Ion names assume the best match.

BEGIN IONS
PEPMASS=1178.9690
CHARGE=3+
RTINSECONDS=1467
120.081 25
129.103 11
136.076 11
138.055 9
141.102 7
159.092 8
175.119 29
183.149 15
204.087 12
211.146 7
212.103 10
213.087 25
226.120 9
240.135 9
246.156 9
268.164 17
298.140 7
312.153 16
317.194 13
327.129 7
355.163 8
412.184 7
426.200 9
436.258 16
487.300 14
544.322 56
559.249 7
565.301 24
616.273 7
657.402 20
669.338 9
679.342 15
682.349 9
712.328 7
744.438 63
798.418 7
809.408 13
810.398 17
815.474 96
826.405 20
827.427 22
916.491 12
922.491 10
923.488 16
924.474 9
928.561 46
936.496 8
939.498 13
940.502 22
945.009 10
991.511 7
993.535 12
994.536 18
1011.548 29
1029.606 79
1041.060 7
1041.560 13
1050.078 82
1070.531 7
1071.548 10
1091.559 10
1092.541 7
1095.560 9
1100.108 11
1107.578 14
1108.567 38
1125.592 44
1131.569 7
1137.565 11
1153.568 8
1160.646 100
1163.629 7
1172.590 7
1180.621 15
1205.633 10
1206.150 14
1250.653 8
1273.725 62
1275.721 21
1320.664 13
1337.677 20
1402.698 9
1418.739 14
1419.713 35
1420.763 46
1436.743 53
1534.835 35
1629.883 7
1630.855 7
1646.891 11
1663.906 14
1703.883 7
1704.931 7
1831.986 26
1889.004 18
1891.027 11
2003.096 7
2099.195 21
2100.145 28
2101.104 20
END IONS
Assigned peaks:
175.119: y1
246.156: y2
317.194: y3
487.300: y5
544.322: y6
657.402: y7
744.438: y8
815.474: y9
928.561: y10
1029.606: y11
1160.646: y12
1273.725: y13
1534.835: y15
1663.906: y16
1831.986: y18
916.491: y18²⁺
1889.004: y19
945.009: y19²⁺
1050.078: y21²⁺
1205.633: y24²⁺
1418.739: y28²⁺
827.427: b7
940.502: b8
1011.548: b9
1125.592: b10
1337.677: b12
669.338: b12²⁺
1436.743: b13
1646.891: b15
1703.883: b16
936.496: b18²⁺
1131.569: b21²⁺
1041.060: y21-H2O²⁺
1041.560: y21-NH3²⁺
1630.855: y32-H2O²⁺
240.135: b2-NH3
120.081: b2-H2O²⁺
682.349: b6-NH3
809.408: b7-H2O
810.398: b7-NH3
922.491: b8-H2O
923.488: b8-NH3
993.535: b9-H2O
994.536: b9-NH3
1107.578: b10-H2O
1108.567: b10-NH3
1320.664: b12-NH3
1419.713: b13-NH3
183.149: int PL-CO
211.146: int PL
212.103: int NP
213.087: int PD
226.120: int GPA
268.164: int PLG
298.140: int PAE
312.153: int PDV
327.129: int NPD
355.163: int GPAE
412.184: int PAEN
426.200: int NPDV
436.258: int PLGPA
559.249: int PAENF
565.301: int PLGPAE
Plausible peptides:
1. QKIEEAQLANPDVPLGPAENFLMTLASIGGLAAR - probable, 90%
PTMs: none
Calculated mass: 3533.8552 Da
Mass error: +8.5 ppm
Intensity explained: 77%
Backbone bonds with an ion: 23 of 33
Neutral mass: 3533.885 Da

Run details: Sample conditions: strain: H9c2. Proteolytic enzyme: trypsin. Fragmentation | HCD.